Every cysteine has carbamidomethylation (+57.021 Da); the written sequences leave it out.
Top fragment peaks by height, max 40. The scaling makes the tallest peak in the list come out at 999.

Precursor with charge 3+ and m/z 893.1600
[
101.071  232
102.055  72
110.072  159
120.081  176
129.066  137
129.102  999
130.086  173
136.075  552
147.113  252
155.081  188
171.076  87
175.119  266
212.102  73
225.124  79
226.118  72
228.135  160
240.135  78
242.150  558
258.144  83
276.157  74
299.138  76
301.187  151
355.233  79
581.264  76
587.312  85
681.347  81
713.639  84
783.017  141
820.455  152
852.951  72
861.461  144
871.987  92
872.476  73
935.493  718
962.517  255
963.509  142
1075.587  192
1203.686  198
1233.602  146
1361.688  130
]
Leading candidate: IQIPRPDDPSNQIKITGTKEGIEK (confidence 0.99)
Calculated mass: 2676.4446 Da; Intensity explained: 63%; From protein: Vigilin (HDLBP, Q00341); Position in protein: 184-207; Stretches of unproven order: I1-Q2, P4-D7, P9-N11, G17-I22
Ion assignments:
101.071: imm Q
102.055: imm E
129.102: y1-H2O
130.086: y1-NH3
147.113: y1
225.124: b2-NH3
242.150: b2
258.144: y2-H2O
276.157: y2
355.233: b3
581.264: int PRPDD
681.347: b12^2
820.455: b7
861.461: y8
871.987: y16^2
935.493: b8
962.517: y9
1075.587: y10
1203.686: y11
1233.602: b11
1361.688: b12

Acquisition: The biological material was derived from Homo sapiens. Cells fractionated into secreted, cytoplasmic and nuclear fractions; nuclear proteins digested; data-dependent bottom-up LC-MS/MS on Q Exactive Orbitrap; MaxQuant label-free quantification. Sample conditions: material: primary fibroblasts; treatment: untreated control; extract: nuclear protein fraction; method: LC-MS/MS Q Exactive, data-dependent, label-free. Digest: trypsin. Fragmentation was carried out by HCD.